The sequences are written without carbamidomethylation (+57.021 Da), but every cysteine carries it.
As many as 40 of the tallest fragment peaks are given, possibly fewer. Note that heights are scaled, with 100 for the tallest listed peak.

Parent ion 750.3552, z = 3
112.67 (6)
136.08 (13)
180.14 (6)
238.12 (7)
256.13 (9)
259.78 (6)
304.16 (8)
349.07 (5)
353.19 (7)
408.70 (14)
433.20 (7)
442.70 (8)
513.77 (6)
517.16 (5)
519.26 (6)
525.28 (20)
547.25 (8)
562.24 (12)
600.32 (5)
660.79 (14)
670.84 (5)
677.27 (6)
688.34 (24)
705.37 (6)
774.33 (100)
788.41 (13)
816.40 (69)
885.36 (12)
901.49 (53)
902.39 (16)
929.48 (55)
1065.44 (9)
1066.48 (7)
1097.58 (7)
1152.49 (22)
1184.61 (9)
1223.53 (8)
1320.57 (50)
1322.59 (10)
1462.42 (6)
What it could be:
  ARPEAYQIPASYQPDEEER	high, 99%
Modifications: none; Calculated monoisotopic mass: 2248.0396 Da; Intensity explained: 88%; Cleavages seen: 13 of 18; From protein: RanBP-type and C3HC4-type zinc finger-containing protein 1 (Rbck1, Q62921); Protein positions: 217-235; Order taken from the database: A1-A5, E18-R19
Peak labels:
304.16 y_2 +ER
433.20 y_3 +E
562.24 y_4 +E
677.27 y_5 +D
774.33 y_6 +P
902.39 y_7 +Q
1065.44 y_8 +Y
1152.49 y_9 +S
1223.53 y_10 +A
1320.57 y_11 +P
660.79 y_11²⁺
525.28 b_5
688.34 b_6 +Y
816.40 b_7 +Q
408.70 b_7²⁺
929.48 b_8 +I
513.77 b_9²⁺ +P
1097.58 b_10 +A
1184.61 b_11 +S
885.36 y_7-NH3
442.70 y_7-H2O²⁺
788.41 a_7
901.49 a_8
238.12 int PAS-H2O
256.13 int PAS
547.25 int PASYQ
136.08 Imm-Y

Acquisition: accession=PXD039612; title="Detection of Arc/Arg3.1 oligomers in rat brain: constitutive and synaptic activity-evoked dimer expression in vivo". The sample material stems from Rattus norvegicus. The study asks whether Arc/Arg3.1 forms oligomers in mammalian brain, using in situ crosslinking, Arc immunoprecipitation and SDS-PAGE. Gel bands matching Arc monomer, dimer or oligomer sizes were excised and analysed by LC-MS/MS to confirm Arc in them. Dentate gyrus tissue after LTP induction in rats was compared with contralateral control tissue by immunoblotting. For digestion, trypsin was used. MS instrument: Orbitrap Exploris 480 | fragmentation: HCD.